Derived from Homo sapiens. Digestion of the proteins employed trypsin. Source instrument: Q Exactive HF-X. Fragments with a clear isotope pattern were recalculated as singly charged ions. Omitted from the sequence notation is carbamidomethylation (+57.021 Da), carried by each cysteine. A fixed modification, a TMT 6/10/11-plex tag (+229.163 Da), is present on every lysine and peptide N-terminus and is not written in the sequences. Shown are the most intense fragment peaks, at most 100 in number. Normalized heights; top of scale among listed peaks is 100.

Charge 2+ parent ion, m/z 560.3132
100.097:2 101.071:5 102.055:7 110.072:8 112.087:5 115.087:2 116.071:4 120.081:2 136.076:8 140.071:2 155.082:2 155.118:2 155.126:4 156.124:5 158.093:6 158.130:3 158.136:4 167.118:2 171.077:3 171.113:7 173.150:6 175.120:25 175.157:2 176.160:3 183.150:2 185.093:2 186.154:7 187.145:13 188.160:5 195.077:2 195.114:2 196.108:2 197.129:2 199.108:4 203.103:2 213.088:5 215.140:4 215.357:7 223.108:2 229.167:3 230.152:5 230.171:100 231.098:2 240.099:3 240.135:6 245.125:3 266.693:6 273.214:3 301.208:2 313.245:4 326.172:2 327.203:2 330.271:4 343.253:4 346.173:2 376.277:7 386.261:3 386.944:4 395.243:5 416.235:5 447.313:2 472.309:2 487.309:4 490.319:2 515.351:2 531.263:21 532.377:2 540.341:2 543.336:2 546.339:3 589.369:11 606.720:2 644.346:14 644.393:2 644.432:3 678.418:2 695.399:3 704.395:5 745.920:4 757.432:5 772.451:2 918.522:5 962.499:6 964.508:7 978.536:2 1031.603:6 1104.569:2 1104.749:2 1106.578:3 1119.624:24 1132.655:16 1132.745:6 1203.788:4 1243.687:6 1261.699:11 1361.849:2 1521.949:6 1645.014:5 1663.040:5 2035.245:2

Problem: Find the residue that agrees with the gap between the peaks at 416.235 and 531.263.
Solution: The step is 115.028; aspartate (D) has residue mass 115.027 and matches it.

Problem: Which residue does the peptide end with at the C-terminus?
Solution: Residue: arginine (R).

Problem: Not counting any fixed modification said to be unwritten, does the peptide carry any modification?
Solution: Nope.

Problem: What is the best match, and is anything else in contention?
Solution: ADDLITSR - 98%

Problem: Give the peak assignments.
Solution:
112.087 Imm-R-NH3
158.093 y1-NH3
175.120 y1
230.171 tag ion
245.125 y2-NH3
273.214 a1
301.208 b1
346.173 y3-NH3
416.235 b2
531.263 b3
589.369 y5
644.346 b4
704.395 y6
757.432 b5
1119.624 prec

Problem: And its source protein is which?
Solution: INO80 complex subunit D (INO80D, Q53TQ3), residues 806 to 813.